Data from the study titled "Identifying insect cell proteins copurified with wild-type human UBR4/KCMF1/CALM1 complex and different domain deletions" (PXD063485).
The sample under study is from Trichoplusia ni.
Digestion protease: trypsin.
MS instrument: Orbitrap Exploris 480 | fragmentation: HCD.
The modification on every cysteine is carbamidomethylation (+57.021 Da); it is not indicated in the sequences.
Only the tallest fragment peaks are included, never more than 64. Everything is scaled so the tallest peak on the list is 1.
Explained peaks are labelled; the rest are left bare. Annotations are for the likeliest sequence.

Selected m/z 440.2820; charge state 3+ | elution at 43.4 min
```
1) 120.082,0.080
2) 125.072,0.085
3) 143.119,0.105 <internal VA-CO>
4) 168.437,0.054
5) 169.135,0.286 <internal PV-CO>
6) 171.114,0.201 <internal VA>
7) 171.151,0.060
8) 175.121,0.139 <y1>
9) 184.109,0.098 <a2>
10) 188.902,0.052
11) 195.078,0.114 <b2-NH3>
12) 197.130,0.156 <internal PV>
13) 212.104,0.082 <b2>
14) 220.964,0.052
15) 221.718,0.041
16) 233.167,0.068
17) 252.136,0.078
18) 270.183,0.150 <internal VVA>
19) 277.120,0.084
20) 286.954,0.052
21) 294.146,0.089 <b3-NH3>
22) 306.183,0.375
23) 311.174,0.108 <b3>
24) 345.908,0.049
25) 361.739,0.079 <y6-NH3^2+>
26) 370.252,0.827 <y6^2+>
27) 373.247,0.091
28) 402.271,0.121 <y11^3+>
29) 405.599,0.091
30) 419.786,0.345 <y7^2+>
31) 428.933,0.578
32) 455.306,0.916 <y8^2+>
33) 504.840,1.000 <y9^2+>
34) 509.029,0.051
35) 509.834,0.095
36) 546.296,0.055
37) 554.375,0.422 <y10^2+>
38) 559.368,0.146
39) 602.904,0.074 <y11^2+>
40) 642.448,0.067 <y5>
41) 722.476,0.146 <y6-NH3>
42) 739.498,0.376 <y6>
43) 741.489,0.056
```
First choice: NPVVAVPVVLRR
Match confidence: 0.99
Elemental formula: C60H107N19O14
Calculated monoisotopic mass: 1317.8245 Da
Mass error: -0.2 ppm
Matched intensity: 72%
Cleavages seen: 8 of 11
Measured neutral mass: 1317.824 Da
Order taken from the database: V8-R11